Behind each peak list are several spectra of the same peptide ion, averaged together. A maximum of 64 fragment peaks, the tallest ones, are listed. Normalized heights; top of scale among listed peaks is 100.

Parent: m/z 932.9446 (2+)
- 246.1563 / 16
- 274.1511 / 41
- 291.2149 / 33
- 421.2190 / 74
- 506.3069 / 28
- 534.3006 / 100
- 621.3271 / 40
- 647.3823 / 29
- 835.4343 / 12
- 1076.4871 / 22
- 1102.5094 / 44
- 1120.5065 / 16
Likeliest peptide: [iTRAQ4plex]-EFIITS[Phospho]DVDSNEK[iTRAQ4plex] (confidence 0.60) / [iTRAQ4plex]-EFIIT[Phospho]SDVDSNEK[iTRAQ4plex] (confidence 0.40)
Annotation (best match):
- 246.1563 / 16 "a(1)"
- 274.1511 / 41 "b(1)"
- 291.2149 / 33 "y(1)"
- 421.2190 / 74 "b(2)"
- 506.3069 / 28 "a(3)"
- 534.3006 / 100 "b(3)"
- 621.3271 / 40 "y(4)"
- 647.3823 / 29 "b(4)"
- 835.4343 / 12 "y(6)"
- 1076.4871 / 22 "?"
- 1102.5094 / 44 "?"
- 1120.5065 / 16 "y(9)-H3PO4"

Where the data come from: organism=Plasmodium falciparum. The technique used to fragment the peptides was HCD.